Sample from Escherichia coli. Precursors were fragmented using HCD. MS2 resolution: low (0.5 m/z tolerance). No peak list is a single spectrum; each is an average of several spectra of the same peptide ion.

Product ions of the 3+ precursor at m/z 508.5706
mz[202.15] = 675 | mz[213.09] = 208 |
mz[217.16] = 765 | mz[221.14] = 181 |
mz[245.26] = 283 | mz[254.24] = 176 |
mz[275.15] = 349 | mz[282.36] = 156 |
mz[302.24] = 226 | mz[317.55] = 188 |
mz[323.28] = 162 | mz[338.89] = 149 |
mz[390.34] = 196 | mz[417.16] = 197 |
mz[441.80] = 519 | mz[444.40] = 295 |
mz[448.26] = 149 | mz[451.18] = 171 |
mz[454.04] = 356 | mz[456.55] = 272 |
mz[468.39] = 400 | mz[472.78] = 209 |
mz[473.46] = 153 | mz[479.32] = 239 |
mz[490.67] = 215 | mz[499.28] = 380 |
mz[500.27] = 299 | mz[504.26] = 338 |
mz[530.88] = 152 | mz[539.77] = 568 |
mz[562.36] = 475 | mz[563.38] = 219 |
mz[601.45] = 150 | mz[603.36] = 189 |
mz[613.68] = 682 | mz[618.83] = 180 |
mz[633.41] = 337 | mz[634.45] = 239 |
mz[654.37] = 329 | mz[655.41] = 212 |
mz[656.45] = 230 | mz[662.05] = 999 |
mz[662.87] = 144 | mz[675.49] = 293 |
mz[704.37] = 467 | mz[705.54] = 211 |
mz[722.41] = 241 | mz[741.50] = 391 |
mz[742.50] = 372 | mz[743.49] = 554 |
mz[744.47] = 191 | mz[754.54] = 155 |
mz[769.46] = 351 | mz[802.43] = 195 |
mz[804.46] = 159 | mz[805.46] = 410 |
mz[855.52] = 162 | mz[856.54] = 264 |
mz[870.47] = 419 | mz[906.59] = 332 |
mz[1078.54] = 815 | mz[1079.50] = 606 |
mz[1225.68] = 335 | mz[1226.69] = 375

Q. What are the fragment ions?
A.
m/z 662.05: y12 2+
m/z 1078.54: y10
m/z 613.68: y11 2+
m/z 202.15: b2
m/z 1079.50: y10 iso1
m/z 539.77: y10 2+
m/z 441.80: y12 3+
m/z 704.37: y6
m/z 805.46: y7
m/z 454.04: y8 2+
m/z 275.15: y2
m/z 504.26: y4
m/z 633.41: y5
m/z 1225.68: y11
m/z 906.59: y8
m/z 705.54: y6 iso1
m/z 390.34: y3
m/z 530.88: y10-H2O 2+

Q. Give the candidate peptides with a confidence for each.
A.
1. SNPFGDTTAENDKK (confidence 99%)

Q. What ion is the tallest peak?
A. m/z 662.05, ion y12 2+, the last 12 residues (PFGDTTAENDKK), charge 2+.

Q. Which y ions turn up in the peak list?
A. y2, y3, y4, y5, y6, y7, y8, y10, y11 and y12.

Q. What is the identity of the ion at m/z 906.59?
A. The identity of the m/z 906.59 peak is y8: the last 8 residues (TTAENDKK), charge 1+.